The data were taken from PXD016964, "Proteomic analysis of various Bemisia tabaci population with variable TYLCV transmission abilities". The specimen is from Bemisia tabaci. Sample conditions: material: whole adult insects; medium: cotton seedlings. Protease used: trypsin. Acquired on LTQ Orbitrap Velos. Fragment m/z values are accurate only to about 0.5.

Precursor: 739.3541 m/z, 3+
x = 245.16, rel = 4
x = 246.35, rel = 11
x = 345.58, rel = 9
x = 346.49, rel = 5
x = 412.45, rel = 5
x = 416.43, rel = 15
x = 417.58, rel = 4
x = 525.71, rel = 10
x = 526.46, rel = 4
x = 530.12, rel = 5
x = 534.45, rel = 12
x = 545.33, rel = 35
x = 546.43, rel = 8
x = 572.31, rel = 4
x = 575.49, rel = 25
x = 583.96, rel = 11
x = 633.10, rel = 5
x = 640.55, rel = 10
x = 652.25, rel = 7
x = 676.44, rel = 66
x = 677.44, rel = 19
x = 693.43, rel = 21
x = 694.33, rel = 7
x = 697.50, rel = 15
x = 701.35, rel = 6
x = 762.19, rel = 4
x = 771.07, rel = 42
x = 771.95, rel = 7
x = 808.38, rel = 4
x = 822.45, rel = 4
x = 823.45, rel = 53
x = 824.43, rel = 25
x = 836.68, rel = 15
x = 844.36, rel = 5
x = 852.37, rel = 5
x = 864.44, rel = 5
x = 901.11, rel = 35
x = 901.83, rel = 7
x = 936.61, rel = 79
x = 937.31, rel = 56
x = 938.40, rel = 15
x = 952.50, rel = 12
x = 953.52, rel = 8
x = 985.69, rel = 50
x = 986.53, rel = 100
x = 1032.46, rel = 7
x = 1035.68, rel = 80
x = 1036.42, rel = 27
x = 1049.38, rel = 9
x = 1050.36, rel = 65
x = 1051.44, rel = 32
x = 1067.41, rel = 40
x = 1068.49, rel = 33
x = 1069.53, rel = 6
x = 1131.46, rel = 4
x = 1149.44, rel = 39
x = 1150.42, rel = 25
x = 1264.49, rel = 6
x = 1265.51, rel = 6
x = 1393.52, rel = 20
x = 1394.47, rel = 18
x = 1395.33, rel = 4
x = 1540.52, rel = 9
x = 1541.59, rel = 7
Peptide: VFGPEYDELVDEFMEAVVK
Reliability: 99%
Formula: C102H150N20O33S | Calculated monoisotopic mass: 2215.0395 Da | Bond coverage: 15 of 18 | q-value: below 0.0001 | From protein: Malic enzyme (BEMITA_LOCUS8305, A0A9P0C904) | Position in protein: 262-280 | Protein's organism: Bemisia tabaci | Neutral mass: 2215.040 Da | Order not fixed by the main ion series: V1-F2, G3-E5
Interpreted peaks: 246.35 = y2, 416.43 = y4, 545.33 = y5, 676.44 = y6, 823.45 = y7, 412.45 = y7 2+, 952.50 = y8, 1067.41 = y9, 534.45 = y9 2+, 583.96 = y10 2+, 640.55 = y11 2+, 844.36 = y14 2+, 985.69 = y17 2+, 530.12 = b5, 693.43 = b6, 808.38 = b7, 937.31 = b8, 1050.36 = b9, 1149.44 = b10, 1264.49 = b11, 1393.52 = b12, 697.50 = b12 2+, 1540.52 = b13, 771.07 = b13 2+, 836.68 = b14 2+, 901.11 = b15 2+, 936.61 = b16 2+, 1035.68 = b18 2+, 1049.38 = y9-H2O, 1032.46 = b9-H2O, 1131.46 = b10-H2O, 575.49 = b10 2+ or y10-NH3 2+, 417.58 = y4 isotope, 546.43 = y5 isotope, 677.44 = y6 isotope, 694.33 = b6 isotope, 824.43 = y7 isotope, 938.40 = b8 isotope, 953.52 = y8 isotope, 1051.44 = b9 isotope, 1068.49 = y9 isotope, 1150.42 = b10 isotope, 1394.47 = b12 isotope, 1541.59 = b13 isotope